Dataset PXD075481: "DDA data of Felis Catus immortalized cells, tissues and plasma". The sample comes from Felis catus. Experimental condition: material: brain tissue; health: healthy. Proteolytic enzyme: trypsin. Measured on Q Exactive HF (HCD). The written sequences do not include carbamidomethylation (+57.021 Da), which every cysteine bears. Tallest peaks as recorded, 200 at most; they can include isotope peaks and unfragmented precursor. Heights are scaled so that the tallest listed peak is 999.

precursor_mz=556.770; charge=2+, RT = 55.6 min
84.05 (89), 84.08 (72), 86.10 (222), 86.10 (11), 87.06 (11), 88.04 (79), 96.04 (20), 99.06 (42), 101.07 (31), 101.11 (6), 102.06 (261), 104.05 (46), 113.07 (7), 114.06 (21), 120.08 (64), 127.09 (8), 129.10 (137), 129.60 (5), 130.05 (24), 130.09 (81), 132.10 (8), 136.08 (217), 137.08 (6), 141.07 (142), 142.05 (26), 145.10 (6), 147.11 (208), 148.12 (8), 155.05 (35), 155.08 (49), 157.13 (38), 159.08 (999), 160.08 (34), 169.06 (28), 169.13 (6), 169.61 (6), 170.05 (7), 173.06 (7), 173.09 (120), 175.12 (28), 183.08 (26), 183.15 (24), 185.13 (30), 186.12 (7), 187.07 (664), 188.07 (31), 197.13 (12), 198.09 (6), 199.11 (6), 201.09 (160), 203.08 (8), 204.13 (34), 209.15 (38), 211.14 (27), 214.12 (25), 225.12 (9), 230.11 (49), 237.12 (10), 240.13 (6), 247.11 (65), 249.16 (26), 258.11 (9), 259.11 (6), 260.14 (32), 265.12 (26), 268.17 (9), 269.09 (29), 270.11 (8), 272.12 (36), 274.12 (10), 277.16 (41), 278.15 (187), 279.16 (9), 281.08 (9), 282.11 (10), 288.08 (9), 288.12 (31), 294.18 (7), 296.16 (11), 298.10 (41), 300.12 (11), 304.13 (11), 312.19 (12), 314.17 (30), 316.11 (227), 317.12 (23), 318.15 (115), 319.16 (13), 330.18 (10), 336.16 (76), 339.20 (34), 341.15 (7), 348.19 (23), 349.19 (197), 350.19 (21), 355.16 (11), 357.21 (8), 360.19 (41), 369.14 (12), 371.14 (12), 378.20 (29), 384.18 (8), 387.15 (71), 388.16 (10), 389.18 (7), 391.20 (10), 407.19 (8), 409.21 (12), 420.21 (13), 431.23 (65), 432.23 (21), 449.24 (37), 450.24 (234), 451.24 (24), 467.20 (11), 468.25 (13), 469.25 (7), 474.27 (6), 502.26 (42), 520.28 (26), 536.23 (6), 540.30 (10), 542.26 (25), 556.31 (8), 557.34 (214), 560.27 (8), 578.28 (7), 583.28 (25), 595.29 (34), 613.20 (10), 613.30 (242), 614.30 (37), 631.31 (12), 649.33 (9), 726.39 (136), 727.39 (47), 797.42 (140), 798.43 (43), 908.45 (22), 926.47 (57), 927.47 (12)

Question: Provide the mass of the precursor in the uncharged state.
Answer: 1111.525 Da, obtained as 2 × (m/z − 1.00728).

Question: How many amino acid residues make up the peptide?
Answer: 10 residues long.

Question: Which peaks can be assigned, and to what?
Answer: 147.11 [y1]; 278.15 [y2]; 349.19 [y3]; 450.24 [y4]; 613.30 [y5]; 726.39 [y6]; 797.42 [y7]; 926.47 [y8]; 187.07 [b2]; 316.11 [b3]; 387.15 [b4]; 129.10 [y1-H2O]; 130.09 [y1-NH3]; 260.14 [y2-H2O]; 595.29 [y5-H2O]; 908.45 [y8-H2O]; 169.06 [b2-H2O]; 298.10 [b3-H2O]; 369.14 [b4-H2O]; 88.04 [a1]; 159.08 [a2]; 288.12 [a3]; 145.10 [internal TA-CO]; 155.08 [internal TA-H2O]; 157.13 [internal AL-CO]; 173.09 [internal TA]; 183.08 [internal AE-H2O]; 185.13 [internal AL]; 201.09 [internal AE]; 203.08 [internal AM]; 237.12 [internal YT-CO]; 247.11 [internal YT-H2O]; 249.16 [internal LY-CO]; 265.12 [internal YT]; 272.12 [internal AEA]; 277.16 [internal LY]; 296.16 [internal EAL-H2O]; 304.13 [internal TAM]; 314.17 [internal EAL]; 318.15 [internal YTA-H2O]; 336.16 [internal YTA]; 348.19 [internal ALY]; 360.19 [internal LYT-H2O]; 378.20 [internal LYT]; 449.24 [internal ALYT]; 467.20 [internal YTAM]; 84.05 [immonium E-H2O]; 84.08 [immonium K-NH3]; 86.10 [immonium L/I]; 101.11 [immonium K]; 102.06 [immonium E]; 104.05 [immonium M]; 136.08 [immonium Y]; 137.08 [immonium Y iso1]; 148.12 [y1 iso1]; 160.08 [a2 iso1]; 188.07 [b2 iso1]; 279.16 [y2 iso1]; 317.12 [b3 iso1]; 350.19 [y3 iso1]; 388.16 [b4 iso1]; 451.24 [y4 iso1]; 614.30 [y5 iso1]; 727.39 [y6 iso1]; 798.43 [y7 iso1]; 927.47 [y8 iso1]

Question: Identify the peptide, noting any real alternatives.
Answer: DAEALYTAMK, probability 99%

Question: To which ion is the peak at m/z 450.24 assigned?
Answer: m/z 450.24, ion y4, the last 4 residues (TAMK), charge 1+.

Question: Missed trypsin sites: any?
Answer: Zero.

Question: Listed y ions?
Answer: y1, y2, y3, y4, y5, y6, y7 and y8.

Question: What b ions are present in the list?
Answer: b2, b3 and b4.